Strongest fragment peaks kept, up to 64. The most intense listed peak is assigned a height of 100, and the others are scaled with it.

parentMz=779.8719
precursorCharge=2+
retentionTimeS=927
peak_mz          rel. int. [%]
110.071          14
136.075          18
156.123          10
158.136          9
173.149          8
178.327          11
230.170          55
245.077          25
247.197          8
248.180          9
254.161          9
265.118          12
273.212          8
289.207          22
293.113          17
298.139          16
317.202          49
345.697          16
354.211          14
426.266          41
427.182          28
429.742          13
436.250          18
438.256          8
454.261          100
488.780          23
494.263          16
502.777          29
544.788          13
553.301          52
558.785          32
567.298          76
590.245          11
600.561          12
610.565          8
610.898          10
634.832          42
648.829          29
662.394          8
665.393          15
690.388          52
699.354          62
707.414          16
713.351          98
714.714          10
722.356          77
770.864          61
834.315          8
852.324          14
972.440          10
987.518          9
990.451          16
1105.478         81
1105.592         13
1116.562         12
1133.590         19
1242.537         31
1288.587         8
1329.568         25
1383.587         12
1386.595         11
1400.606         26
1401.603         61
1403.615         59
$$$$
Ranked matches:
1. [+229.1629]-SHPRPAEEYED 99%
PTMs: a TMT 6/10/11-plex tag on the N-terminus
Chemical formula: C64[13C]4H100N17[15N]O24
Monoisotopic mass: 1557.7262 Da
Precursor error: +1.9 ppm
Protein: Titin (Ttn, A2ASS6)
Residues: 34081-34091
Taxon: Mus musculus
Peak annotations: imm(H) (110.071); imm(Y) (136.075); whole tag (230.170); y(2)-H2O (245.077); int(PR) (254.161); int(EY-CO) (265.118); a(1) (289.207); int(EY) (293.113); int(PAE) (298.139); b(1) (317.202); a(2) (426.266); int(PAEE) (427.182); b(6)-NH3++ (429.742); b(2)-H2O (436.250); b(6)++ (438.256); b(2) (454.261); b(7)-NH3++ (494.263); b(7)++ (502.777); b(8)-NH3++ (558.785); b(8)++ (567.298); int(PAEEY) (590.245); b(9)++ (648.829); b(4)-NH3 (690.388); b(4) (707.414); b(10)++ (713.351); parent-H2O++ (770.864); y(7)-H2O (834.315); y(7) (852.324); b(7)-NH3 (987.518); y(9) (1105.478); a(8) (1105.592); b(8)-NH3 (1116.562); b(8) (1133.590); y(10) (1242.537)

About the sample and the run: Sample species: Mus musculus. Experimental condition: strain: C57BL/6J; material: quadriceps muscle; extract: TiO2 phosphopeptide enrichment (acetyl-lysine flow-through); sex: male; mixed groups: young, aged, aged + Corylin, pooled reference. Digested with trypsin. Run on Orbitrap Fusion Lumos.